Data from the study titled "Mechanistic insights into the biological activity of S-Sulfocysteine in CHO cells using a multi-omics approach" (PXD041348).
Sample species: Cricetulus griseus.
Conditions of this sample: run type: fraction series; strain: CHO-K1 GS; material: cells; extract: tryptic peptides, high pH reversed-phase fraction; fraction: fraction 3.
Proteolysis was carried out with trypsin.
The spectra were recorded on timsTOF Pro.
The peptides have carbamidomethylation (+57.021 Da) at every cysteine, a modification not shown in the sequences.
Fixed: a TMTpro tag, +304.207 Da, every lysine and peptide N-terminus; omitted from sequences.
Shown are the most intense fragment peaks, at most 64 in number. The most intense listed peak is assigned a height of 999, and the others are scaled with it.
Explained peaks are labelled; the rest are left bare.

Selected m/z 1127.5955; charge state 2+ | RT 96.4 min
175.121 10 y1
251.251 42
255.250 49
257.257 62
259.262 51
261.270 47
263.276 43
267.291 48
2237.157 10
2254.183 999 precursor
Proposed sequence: SLLSQESTSPLTSTQSQR 0.60; else anything else 0.40
Observed mass: 2253.176 Da